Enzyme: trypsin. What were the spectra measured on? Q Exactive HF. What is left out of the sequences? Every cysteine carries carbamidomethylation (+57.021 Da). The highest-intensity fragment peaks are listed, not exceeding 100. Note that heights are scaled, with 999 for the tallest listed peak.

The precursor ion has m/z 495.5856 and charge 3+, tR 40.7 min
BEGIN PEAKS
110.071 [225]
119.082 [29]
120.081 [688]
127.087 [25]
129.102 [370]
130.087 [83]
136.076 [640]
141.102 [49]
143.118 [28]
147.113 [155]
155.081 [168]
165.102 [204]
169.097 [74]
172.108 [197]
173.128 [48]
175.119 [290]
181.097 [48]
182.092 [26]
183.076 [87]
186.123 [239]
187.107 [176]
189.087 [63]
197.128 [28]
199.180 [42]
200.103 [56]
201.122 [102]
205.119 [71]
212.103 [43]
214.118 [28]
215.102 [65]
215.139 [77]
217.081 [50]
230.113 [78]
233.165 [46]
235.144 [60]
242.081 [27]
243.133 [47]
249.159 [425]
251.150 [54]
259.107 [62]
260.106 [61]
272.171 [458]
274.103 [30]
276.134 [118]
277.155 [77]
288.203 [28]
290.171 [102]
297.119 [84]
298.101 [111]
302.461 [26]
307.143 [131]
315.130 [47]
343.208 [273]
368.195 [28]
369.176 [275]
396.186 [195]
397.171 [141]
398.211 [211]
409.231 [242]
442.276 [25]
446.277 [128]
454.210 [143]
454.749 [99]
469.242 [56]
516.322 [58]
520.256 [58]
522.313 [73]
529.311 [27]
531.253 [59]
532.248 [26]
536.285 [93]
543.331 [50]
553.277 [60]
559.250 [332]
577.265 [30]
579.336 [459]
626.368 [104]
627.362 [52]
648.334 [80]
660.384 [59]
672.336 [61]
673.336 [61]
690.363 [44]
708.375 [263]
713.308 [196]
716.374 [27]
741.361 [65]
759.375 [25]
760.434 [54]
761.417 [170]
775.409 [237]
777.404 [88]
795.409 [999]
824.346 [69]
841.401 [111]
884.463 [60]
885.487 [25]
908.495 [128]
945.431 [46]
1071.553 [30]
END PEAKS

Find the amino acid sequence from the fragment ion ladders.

The precursor has m/z 495.5856 and charge 3+, which gives a neutral mass of 1483.735 Da.

With water plus a proton (19.018) as the starting point, the y ladder from the C-terminus reads:
y1 175.119: +156.101 = R
y2 272.171: +97.052 = P
y3 409.231: +137.060 = H
y4 522.313: +113.082 = L/I
y5 579.336: +57.023 = G
y6 708.375: +129.039 = E
y7 795.409: +87.034 = S
y8 908.495: +113.086 = L/I
y9 1071.553: +163.058 = Y
Step from the final y ion to the whole peptide (MH+): 413.19 = an open gap

b ladder from the N-terminus, baseline proton = 1.007:
b2 200.103: +199.096 = a gap that may be A + Q (this step gives no order)
b3 315.130: +115.027 = D
b5 577.265: +262.135 = a gap that may be V + Y (this step gives no order)

Joining the ladders at b 315.130 and y 1071.553: 99.07 = V

Partial sequence: <gap 199.096>DVYLSEGLHPR. I and L are not distinguished.

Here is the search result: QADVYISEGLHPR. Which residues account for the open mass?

QA accounts for the 199.096 gap (calc. 199.096).
Total: 1483.742 Da calculated, 1483.735 Da from the precursor.

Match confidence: 0.99
Peak assignments:
* 110.071 = immonium H
* 136.076 = immonium Y
* 172.108 = a2
* 173.128 = int(IS-CO)
* 175.119 = y1
* 182.092 = b2-H2O
* 183.076 = b2-NH3
* 187.107 = int(DV-CO)
* 189.087 = int(SE-CO)
* 200.103 = b2
* 201.122 = int(IS)
* 205.119 = y3 2+
* 215.102 = int(DV)
* 217.081 = int(SE)
* 249.159 = int(YI-CO)
* 251.150 = int(LH)
* 272.171 = y2
* 274.103 = int(SEG)
* 277.155 = int(YI)
* 290.171 = y5 2+
* 297.119 = b3-H2O
* 298.101 = b3-NH3
* 315.130 = b3
* 396.186 = b4-H2O
* 397.171 = b4-NH3
* 398.211 = y7 2+
* 409.231 = y3
* 454.749 = y8 2+
* 522.313 = y4
* 536.285 = y9 2+
* 559.250 = b5-H2O
* 577.265 = b5
* 579.336 = y5
* 672.336 = b6-H2O
* 690.363 = y6-H2O
* 708.375 = y6
* 777.404 = y7-H2O
* 795.409 = y7
* 908.495 = y8
* 945.431 = b9-H2O
* 1071.553 = y9